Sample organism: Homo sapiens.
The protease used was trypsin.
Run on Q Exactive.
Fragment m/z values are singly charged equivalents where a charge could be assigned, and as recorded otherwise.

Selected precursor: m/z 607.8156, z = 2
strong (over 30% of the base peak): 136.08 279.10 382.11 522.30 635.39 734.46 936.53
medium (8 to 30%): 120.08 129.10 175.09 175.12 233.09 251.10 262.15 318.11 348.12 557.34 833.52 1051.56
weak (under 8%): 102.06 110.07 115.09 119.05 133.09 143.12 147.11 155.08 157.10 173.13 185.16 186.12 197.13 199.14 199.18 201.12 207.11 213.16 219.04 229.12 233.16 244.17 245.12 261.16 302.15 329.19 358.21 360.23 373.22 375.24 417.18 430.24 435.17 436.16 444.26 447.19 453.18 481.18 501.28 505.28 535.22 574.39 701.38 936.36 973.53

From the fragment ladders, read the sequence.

Since the precursor at m/z 607.8156 has charge 2+, its neutral mass is 1213.617 Da.

Reading the y ions from the C-terminus, with water plus a proton (19.018) as the start:
y1 175.12: +156.10 = R
y2 262.15: +87.03 = S
y3 375.24: +113.09 = L/I
y4 522.30: +147.06 = F
y5 635.39: +113.09 = L/I
y6 734.46: +99.07 = V
y7 833.52: +99.06 = V
y8 936.53: +103.01 = C
y9 1051.56: +115.03 = D
The gap from the last y ion to the whole peptide (MH+) is 163.06, which corresponds to Y

The b ladder begins at 1.007 (a proton) and is read from the N-terminus:
b2 279.10: +278.09 = a gap (could be D + Y, or F + M, or M + M(+15.99), in either order)
b3 382.11: +103.01 = C
b4 481.18: +99.07 = V

The peptide comes out as YDCVVLFLSR, calculated mass 1213.617 Da. Caveat: nothing in these steps tells L from I.

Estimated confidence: confident
Assignments: y1 = 175.12 | y2 = 262.15 | y3 = 375.24 | y4 = 522.30 | y5 = 635.39 | y6 = 734.46 | y7 = 833.52 | y8 = 936.53 | y9 = 1051.56 | b2 = 279.10 | b3 = 382.11 | b4 = 481.18 | y2-NH3 = 245.12 | y3-NH3 = 358.21 | y4-NH3 = 505.28 | a2 = 251.10 | a4 = 453.18 | internal LS-CO = 173.13 | internal VL-CO = 185.16 | internal VV = 199.14 | internal LS = 201.12 | internal VL = 213.16 | internal DC = 219.04 | internal LF-CO = 233.16 | internal LF = 261.16 | internal CVV = 302.15 | internal DCV = 318.11 | internal VLF = 360.23 | internal DCVV = 417.18 | Imm-F = 120.08 | Imm-Y = 136.08